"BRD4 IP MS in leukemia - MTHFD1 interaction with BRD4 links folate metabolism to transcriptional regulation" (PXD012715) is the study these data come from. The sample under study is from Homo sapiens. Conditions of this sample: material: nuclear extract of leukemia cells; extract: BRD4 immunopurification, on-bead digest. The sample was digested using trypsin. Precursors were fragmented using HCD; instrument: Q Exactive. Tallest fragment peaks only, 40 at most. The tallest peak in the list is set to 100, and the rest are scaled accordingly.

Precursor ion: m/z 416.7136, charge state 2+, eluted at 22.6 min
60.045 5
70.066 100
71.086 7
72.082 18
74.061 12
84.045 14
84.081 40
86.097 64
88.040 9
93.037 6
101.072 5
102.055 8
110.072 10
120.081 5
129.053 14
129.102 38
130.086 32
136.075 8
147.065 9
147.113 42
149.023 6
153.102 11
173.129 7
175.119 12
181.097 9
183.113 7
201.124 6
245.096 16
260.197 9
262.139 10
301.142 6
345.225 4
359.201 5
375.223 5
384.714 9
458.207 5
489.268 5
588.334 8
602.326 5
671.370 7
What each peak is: 147.11 y(1) | 262.14 y(2) | 375.22 y(3) | 489.27 y(4) | 588.33 y(5) | 245.10 b(2) | 458.21 b(4) | 129.10 y(1)-H2O | 130.09 y(1)-NH3 | 671.37 y(6)-CH4SO | 181.10 b(2)-CH4SO | 384.71 parent-CH4SO^2+ | 70.07 Imm-P | 72.08 Imm-V | 84.08 Imm-K-NH3 | 86.10 Imm-L/I | 88.04 Imm-D
Possible peptides:
  PM(+15.99)VNLDK, 65%
  P(+15.99)MVNLDK, 35%
The site of the modification is ambiguous.
Taxon: Homo sapiens